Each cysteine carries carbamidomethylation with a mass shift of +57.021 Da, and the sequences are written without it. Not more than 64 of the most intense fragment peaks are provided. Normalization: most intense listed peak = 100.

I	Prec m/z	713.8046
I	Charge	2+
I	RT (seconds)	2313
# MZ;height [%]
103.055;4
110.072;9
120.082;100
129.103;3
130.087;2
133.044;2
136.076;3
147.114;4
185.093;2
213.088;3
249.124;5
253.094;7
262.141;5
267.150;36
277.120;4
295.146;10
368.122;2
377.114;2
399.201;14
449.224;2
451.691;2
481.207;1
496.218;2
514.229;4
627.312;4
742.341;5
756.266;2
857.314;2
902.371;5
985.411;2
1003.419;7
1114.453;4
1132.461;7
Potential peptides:
1. FFETCDLDHDK	secure
Molecular formula: C62H87N15O22S
Theoretical neutral mass: 1425.5871 Da
Share of listed intensity explained: 94%
Backbone bonds with an ion: 9 of 10
Protein: SPARC (SPARC, F7APH4)
Residues: 352-362
Order taken from the database: none
Annotated peaks:
110.072,Imm-H
120.082,Imm-F
129.103,y1-H2O
130.087,y1-NH3
133.044,Imm-C(cam)
147.114,y1
249.124,int(FE-CO)
253.094,int(DH)
262.141,y2
267.150,a2
277.120,int(FE)
295.146,b2
368.122,int(DHD)
377.114,int(TCD)
399.201,y3
451.691,y7++
481.207,int(DLDH)
496.218,y4-H2O
514.229,y4
627.312,y5
742.341,y6
902.371,y7
985.411,y8-H2O
1003.419,y8
1114.453,y9-H2O
1132.461,y9

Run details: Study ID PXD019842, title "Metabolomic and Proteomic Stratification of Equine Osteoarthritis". Sample species: Equus caballus. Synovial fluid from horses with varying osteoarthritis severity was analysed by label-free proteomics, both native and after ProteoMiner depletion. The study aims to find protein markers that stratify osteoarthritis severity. Sample conditions: material: synovial fluid; extract: ProteoMiner depleted. Proteolysis was carried out with trypsin. Acquisition instrument: Q Exactive.